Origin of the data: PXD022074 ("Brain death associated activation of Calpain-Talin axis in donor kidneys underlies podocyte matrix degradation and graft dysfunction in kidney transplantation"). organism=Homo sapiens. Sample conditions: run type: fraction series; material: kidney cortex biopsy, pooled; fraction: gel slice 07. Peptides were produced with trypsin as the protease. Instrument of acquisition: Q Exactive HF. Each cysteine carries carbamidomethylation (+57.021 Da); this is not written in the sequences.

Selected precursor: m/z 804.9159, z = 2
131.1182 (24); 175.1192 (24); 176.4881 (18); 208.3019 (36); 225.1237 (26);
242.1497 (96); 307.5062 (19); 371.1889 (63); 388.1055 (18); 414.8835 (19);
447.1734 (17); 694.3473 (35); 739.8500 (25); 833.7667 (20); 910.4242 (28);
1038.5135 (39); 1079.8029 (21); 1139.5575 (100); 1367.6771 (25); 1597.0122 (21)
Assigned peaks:
mz,ion
1139.5575,y(9)
242.1497,b(2)
371.1889,b(3)
1038.5135,y(8)
694.3473,y(5)
910.4242,y(7)
225.1237,b(2)-NH3
1367.6771,y(11)
739.8500,y(12)-NH3²⁺
175.1192,y(1)
Likeliest peptide: LQEVTKTDQDLYR
ID confidence: 0.99
Chemical formula: C69H113N19O25
Theoretical neutral mass: 1607.8155 Da
Precursor error: +1.1 ppm
Share of listed intensity explained: 68%
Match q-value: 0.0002
Protein match: Receptor-type tyrosine-protein phosphatase kappa (PTPRK, Q15262)
Position in protein: 257-269
Observed mass: 1607.817 Da